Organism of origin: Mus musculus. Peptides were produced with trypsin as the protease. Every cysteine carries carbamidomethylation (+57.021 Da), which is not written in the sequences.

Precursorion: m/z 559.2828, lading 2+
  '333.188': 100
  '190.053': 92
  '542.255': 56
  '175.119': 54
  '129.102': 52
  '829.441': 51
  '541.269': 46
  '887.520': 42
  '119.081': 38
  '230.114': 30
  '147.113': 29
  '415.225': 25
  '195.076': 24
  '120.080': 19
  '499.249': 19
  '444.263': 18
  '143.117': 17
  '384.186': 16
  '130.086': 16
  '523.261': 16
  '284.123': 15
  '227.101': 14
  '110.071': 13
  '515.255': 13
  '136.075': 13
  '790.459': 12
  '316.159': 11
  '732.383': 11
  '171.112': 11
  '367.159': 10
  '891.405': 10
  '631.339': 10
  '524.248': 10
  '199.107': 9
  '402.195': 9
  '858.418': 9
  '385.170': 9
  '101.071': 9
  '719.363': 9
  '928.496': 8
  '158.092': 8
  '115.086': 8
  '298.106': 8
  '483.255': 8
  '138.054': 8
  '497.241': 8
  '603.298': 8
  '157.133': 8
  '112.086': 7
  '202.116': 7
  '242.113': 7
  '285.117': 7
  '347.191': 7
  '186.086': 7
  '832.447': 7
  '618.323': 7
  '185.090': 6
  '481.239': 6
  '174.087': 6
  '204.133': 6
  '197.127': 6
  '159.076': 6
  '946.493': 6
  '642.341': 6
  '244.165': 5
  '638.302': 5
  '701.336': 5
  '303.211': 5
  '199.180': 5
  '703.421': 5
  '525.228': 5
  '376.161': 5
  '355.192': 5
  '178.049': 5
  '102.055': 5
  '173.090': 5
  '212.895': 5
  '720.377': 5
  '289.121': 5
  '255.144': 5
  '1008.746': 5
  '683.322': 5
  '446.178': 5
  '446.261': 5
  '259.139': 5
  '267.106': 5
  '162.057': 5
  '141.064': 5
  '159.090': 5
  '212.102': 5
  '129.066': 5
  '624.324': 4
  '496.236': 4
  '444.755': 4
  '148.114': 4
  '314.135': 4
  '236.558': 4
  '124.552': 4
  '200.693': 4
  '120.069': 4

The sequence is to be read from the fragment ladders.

With m/z 559.2828 and charge 2+, the precursor has a neutral mass of 1116.551 Da.

y series, C-terminal end first, starting from the mass of water plus a proton (19.018):
y1 147.113: +128.095 = K
y3 347.191: +200.078 = a gap that fits A + E (order open)
y4 446.261: +99.070 = V
y6 631.339: +185.078 = a gap that fits A + N, or G + Q (order open)
y7 732.383: +101.044 = T
y8 829.441: +97.058 = P
y9 928.496: +99.055 = V
Step from the final y ion to the whole peptide (MH+): 189.06 = M(+15.99) with the terminal +42.01

The b ions, taken from the N-terminus, build up from a proton (1.007):
b1 190.053: +189.046 = M(+15.99) with the terminal +42.01
b2 289.121: +99.068 = V

Reading, N- to C-terminus: [Acetyl]-M[Oxidation]VPT<185.078>V<200.078>K (unresolved stretches are given as masses).

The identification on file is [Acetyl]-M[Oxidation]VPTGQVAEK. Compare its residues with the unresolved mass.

GQ weighs 185.080, for the gap of 185.078.
AE weighs 200.080, for the gap of 200.078.
Peptide mass: 1116.549 Da (calculated).

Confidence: secure, 99%
Peak assignments:
m/z 101.071: Imm-Q
m/z 102.055: Imm-E
m/z 129.102: y1-H2O
m/z 130.086: y1-NH3
m/z 147.113: y1
m/z 148.114: y1+i
m/z 162.057: a1
m/z 190.053: b1
m/z 289.121: b2
m/z 347.191: y3
m/z 384.186: internal-PTGQ
m/z 415.225: y8^2
m/z 446.261: y4
m/z 483.255: internal-PTGQV
m/z 631.339: y6
m/z 732.383: y7
m/z 829.441: y8
m/z 928.496: y9